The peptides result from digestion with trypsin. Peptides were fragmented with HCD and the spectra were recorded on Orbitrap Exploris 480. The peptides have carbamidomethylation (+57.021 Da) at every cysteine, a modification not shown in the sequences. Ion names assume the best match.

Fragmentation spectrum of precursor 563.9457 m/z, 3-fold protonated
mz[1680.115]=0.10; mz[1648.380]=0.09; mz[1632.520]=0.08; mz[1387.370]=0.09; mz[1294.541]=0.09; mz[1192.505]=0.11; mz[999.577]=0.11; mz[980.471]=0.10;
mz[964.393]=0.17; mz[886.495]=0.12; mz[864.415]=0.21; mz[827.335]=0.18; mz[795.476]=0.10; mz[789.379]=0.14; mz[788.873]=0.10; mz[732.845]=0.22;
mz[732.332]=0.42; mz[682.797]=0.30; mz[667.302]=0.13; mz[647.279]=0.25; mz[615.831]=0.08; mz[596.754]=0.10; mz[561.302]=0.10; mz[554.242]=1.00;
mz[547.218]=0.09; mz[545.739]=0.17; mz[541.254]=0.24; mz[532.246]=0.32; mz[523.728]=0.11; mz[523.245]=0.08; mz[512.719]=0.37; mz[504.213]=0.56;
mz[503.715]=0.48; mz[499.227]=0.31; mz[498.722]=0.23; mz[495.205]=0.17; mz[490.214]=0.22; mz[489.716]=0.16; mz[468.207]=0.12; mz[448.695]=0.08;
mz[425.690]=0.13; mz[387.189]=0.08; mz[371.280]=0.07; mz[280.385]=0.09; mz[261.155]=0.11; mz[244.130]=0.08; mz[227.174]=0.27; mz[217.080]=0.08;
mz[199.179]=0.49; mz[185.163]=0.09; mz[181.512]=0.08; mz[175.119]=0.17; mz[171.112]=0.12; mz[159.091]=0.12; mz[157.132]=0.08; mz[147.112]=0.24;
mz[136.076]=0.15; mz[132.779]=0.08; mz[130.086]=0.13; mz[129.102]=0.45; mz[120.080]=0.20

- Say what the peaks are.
  y1 +K 147.11, y2 +N 261.16, y6 667.30, y7 +C 827.34, y8 +H 964.39, y10 +DI 1192.51, y10^2 596.75, y11^2 +T 647.28, y12^2 +A 682.80, y13^2 +V 732.33, y14^2 +L 788.87, b2 +IL 227.17, y1-H2O 129.10, y1-NH3 130.09, y2-NH3 244.13, a2 199.18, int VATD 387.19, imm Y 136.08, y14^2 isotope 789.38

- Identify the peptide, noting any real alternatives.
  ILVATDIHCGYGENK
Estimated confidence: almost certain